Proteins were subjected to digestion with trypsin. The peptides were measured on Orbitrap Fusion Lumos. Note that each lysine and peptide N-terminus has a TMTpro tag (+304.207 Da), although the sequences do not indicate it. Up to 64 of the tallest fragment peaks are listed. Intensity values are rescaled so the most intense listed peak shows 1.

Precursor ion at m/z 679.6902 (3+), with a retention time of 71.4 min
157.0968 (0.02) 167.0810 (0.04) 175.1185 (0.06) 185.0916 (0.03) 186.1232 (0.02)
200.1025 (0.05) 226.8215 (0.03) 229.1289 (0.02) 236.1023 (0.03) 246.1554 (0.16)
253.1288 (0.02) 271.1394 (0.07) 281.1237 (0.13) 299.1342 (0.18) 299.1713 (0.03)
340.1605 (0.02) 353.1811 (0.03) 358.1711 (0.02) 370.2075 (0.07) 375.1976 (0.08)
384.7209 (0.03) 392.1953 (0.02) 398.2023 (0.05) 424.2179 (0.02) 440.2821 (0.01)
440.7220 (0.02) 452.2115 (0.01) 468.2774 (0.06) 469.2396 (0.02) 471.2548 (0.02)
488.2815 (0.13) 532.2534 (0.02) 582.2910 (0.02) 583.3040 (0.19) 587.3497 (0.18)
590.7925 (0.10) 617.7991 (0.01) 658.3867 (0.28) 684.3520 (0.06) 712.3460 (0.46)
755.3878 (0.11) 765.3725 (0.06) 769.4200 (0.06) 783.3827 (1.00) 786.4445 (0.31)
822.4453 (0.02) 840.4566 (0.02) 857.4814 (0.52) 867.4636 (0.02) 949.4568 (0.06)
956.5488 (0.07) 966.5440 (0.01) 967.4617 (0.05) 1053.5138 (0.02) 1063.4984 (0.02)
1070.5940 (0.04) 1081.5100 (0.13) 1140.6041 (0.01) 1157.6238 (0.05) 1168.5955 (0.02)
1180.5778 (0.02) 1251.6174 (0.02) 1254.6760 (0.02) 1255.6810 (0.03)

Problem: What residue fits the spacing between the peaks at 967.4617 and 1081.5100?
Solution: Subtraction gives 114.0483, which matches the residue mass of asparagine (N) (114.0429).

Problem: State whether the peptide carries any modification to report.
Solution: The answer is no.

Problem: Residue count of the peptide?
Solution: It contains 16 residues.

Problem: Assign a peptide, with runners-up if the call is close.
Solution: YDEAPSNVAQAVIEAR
ID confidence: firm, 99%

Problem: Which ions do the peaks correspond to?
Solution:
175.1185,y1
246.1554,y2
375.1976,y3
488.2815,y4
587.3497,y5
658.3867,y6
786.4445,y7
857.4814,y8
956.5488,y9
1070.5940,y10
1157.6238,y11
1254.6760,y12
468.2774,b1
583.3040,b2
712.3460,b3
783.3827,b4
967.4617,b6
1081.5100,b7
1180.5778,b8
1251.6174,b9
229.1289,y2-NH3
358.1711,y3-NH3
471.2548,y4-NH3
769.4200,y7-NH3
384.7209,y7-H2O(2+)
840.4566,y8-NH3
1140.6041,y11-NH3
765.3725,b4-H2O
949.4568,b6-H2O
1063.4984,b7-H2O
440.2821,a1
684.3520,a3
755.3878,a4
1053.5138,a7
157.0968,int(PS-CO)
167.0810,int(PS-H2O)
185.0916,int(PS)
200.1025,int(AQ)
271.1394,int(AQA)
281.1237,int(PSN-H2O)
299.1342,int(PSN)
299.1713,int(VAQ)
370.2075,int(VAQA)
398.2023,int(PSNV)
469.2396,int(PSNVA)
1255.6810,y12 iso1

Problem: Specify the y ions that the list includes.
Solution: y1, y2, y3, y4, y5, y6, y7, y8, y9, y10, y11 and y12.

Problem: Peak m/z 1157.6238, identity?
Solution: That peak, m/z 1157.6238, is y11: the last 11 residues (SNVAQAVIEAR), charge 1+.

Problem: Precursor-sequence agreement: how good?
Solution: Calc. m/z 679.6906, error -0.6 ppm.